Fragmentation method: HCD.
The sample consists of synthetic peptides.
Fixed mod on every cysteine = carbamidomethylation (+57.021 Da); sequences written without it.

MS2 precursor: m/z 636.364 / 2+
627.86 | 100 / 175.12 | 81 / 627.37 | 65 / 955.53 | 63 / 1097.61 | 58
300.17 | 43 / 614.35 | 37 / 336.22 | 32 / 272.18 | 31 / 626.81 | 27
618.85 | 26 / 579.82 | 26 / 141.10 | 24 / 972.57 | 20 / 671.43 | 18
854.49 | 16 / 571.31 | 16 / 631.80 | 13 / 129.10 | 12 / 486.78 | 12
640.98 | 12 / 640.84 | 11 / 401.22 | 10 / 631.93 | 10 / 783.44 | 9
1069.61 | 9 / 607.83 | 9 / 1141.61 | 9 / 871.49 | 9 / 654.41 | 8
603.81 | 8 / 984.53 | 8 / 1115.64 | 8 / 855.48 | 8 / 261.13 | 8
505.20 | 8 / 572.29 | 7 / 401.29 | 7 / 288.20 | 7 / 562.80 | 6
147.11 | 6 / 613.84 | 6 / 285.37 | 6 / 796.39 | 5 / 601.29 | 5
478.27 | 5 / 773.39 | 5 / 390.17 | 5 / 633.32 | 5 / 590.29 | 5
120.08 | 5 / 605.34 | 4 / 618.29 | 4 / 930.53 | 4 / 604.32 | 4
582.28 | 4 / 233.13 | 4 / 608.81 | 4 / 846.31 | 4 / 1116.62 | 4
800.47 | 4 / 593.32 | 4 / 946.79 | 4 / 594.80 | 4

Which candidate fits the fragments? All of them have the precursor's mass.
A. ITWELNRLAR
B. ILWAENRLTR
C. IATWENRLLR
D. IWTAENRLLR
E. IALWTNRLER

Selected: D, IWTAENRLLR. Compare the matched b and y ions: 4 for A, 3 for B, 10 for C, 14 for D and 4 for E.

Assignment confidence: 99%
Marked peaks:
175.12: y1 +R
288.20: y2 +L
401.29: y3 +L
671.43: y5 +NR
336.22: y5^2
800.47: y6 +E
972.57: y8 +TA
486.78: y8^2
579.82: y9^2 +W
300.17: b2 +IW
401.22: b3 +T
601.29: b5 +AE
984.53: b8 +NRL
1097.61: b9 +L
654.41: y5-NH3
783.44: y6-NH3
854.49: y7-NH3
955.53: y8-NH3
478.27: y8-NH3^2
1141.61: y9-NH3
571.31: y9-NH3^2
272.18: a2
1069.61: a9
627.37: precursor-H2O^2
627.86: precursor-NH3^2